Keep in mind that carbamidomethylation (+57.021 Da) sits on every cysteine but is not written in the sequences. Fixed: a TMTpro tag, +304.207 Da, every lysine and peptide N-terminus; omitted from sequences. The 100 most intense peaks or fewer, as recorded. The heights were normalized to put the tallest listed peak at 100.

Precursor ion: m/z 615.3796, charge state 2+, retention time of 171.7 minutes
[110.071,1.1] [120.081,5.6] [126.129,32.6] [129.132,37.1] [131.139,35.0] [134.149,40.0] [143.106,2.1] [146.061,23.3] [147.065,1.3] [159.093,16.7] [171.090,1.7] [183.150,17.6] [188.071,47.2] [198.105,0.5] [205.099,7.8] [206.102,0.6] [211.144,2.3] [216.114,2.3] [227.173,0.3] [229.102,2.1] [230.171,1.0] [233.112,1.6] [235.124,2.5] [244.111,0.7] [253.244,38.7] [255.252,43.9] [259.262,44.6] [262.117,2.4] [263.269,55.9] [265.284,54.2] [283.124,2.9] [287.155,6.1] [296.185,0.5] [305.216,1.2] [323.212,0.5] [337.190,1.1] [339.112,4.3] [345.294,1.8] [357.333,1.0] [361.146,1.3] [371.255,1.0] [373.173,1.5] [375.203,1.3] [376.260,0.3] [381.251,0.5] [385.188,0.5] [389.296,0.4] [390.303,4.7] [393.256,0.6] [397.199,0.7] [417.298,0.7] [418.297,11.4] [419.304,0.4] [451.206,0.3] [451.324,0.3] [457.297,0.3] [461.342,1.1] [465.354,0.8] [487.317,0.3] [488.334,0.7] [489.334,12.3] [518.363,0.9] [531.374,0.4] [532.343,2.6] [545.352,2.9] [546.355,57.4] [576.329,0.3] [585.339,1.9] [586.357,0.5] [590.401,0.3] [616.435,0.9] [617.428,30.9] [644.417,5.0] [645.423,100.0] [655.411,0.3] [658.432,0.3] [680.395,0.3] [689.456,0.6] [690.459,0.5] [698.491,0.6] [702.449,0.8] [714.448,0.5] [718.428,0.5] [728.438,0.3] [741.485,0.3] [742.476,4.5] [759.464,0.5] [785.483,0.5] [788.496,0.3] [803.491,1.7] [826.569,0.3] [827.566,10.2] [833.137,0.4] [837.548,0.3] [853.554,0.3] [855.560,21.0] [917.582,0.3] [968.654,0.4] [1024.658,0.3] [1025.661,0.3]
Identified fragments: 126.129 is reporter ion; 129.132 is reporter ion; 131.139 is reporter ion; 134.149 is reporter ion; 159.093 is imm(W); 205.099 is y(1); 206.102 is y(1) iso1; 262.117 is y(2); 305.216 is intact tag; 375.203 is y(3); 381.251 is PLIG internal; 390.303 is a(1); 418.297 is b(1); 419.304 is b(1) iso1; 461.342 is a(2); 489.334 is b(2); 518.363 is a(3); 546.355 is b(3); 585.339 is y(5); 617.428 is a(4); 645.423 is b(4); 742.476 is b(5); 827.566 is a(6); 837.548 is b(6)-H2O; 855.560 is b(6)
ID: LAGVPLIGW, firm
Modifications: only the fixed ones | Theoretical neutral mass: 1228.7504 Da | Precursor error: -4.7 ppm | Matched intensity: 52% | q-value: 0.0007 | Neutral mass: 1228.745 Da | Order not shown by the fragments: none

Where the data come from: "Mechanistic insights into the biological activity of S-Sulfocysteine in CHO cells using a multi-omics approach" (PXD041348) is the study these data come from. Biological source: Cricetulus griseus. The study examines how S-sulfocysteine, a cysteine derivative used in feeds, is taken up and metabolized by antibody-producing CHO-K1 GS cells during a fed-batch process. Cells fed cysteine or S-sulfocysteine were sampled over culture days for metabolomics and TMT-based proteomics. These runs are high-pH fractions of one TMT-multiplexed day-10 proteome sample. Experimental condition: run type: fraction series; strain: CHO-K1 GS; material: cells; extract: tryptic peptides, high pH reversed-phase fraction; fraction: fraction 4. Protein digestion was performed with trypsin. MS instrument: timsTOF Pro.